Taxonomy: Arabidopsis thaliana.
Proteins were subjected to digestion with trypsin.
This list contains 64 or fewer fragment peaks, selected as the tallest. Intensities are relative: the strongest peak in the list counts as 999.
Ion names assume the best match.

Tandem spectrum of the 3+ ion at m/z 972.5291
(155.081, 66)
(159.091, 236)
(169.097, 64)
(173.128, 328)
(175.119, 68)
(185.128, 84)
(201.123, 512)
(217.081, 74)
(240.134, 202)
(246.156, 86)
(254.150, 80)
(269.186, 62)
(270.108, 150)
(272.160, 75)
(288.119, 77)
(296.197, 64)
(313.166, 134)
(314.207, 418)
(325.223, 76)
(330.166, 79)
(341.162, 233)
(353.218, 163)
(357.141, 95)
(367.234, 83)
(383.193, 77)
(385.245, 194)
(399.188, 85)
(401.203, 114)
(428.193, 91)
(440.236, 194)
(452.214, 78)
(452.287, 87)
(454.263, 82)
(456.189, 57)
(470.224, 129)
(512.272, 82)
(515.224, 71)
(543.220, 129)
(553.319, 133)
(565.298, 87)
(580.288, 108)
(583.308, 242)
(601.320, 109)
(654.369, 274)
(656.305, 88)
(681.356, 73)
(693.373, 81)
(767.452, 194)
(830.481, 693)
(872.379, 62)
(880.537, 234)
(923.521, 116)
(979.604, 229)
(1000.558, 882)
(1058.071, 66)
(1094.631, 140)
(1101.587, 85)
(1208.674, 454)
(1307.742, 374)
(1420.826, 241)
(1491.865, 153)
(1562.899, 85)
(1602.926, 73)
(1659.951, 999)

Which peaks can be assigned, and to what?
[(1659.951, "y15"), (1000.558, "y18^2+"), (830.481, "y15^2+"), (201.123, "b2"), (1208.674, "y10"), (314.207, "b3"), (1307.742, "y11"), (173.128, "a2"), (654.369, "y5"), (583.308, "b6-H2O"), (1420.826, "y12"), (159.091, "immonium W"), (880.537, "y7"), (341.162, "internal PGW"), (979.604, "y8"), (240.134, "internal PAA"), (385.245, "b4"), (767.452, "y6"), (440.236, "y3"), (353.218, "internal PAAL"), (1491.865, "y13"), (270.108, "internal DPG"), (1094.631, "y9"), (553.319, "y4"), (923.521, "y16^2+"), (401.203, "internal IASE"), (601.320, "b6"), (580.288, "internal PGWPAA"), (357.141, "internal SDPG"), (452.287, "internal PAALV"), (246.156, "y2"), (1101.587, "y20^2+"), (1562.899, "y14"), (185.128, "internal IA"), (367.234, "b4-H2O"), (454.263, "b5-H2O"), (254.150, "internal IAS-H2O"), (330.166, "internal SEL"), (288.119, "internal ASE"), (272.160, "internal IAS"), (217.081, "internal SE"), (175.119, "y1"), (155.081, "internal PG"), (1058.071, "y19^2+"), (169.097, "internal PA"), (296.197, "b3-H2O"), (456.189, "internal DPGW")]

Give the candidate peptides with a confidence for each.
SIIASELSDPGWPAALVNDVLLTLH(cam)AR
Confidence in the match: 90%
Alternative assignments: none found

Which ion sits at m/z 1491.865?
m/z 1491.865 is labelled y13, which refers to the last 13 residues (ALVNDVLLTLHAR), charge 1+.